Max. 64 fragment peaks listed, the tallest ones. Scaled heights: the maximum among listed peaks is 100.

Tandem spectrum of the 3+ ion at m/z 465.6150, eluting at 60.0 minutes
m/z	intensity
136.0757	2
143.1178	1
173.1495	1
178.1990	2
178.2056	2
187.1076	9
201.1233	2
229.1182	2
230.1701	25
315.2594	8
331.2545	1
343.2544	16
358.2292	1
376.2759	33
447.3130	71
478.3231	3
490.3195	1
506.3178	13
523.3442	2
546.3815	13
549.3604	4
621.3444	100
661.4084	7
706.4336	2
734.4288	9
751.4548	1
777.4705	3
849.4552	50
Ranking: {"[TMT6plex]-LYDIDVAK[TMT6plex]": 0.99}
Modified residues: a TMT 6/10/11-plex tag on the N-terminus and a TMT 6/10/11-plex tag on K8
Formula: C59[13C]8H109N11[15N]2O18
Monoisotopic mass: 1393.8223 Da
Precursor error: +0.7 ppm
Bonds covered: 7 of 7
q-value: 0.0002
Protein: Large ribosomal subunit protein uL23 (Rpl23a, P62751)
Position in protein: 116-123
Labelled peaks: y1 = 376.28, y2 = 447.31, y3 = 546.38, y4 = 661.41, b1 = 343.25, b2 = 506.32, b3 = 621.34, b4 = 734.43, b5 = 849.46, a1 = 315.26, a2 = 478.32, a4 = 706.43, DI-CO internal = 201.12, DI internal = 229.12, Y immonium = 136.08, intact tag = 230.17

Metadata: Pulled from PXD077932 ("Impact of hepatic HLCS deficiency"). Biological source: Mus musculus. Study of how liver-specific loss of the biotin ligase Hlcs, which removes all biotin-dependent carboxylation, changes the liver proteome. Livers of 24 h fasted Hlcs floxed mice injected with eGFP (control) or iCre virus were pooled in one TMT 10-plex set and fractionated into 24 fractions. The sample: run type: fraction series; material: liver; genotype: Hlcs floxed; time: 24 h fasted; tmt mix: eGFP-injected control and iCre-injected Hlcs liver knockout; fraction: 6. Digested with trypsin. Note that the data were acquired on Orbitrap Fusion Lumos with HCD fragmentation.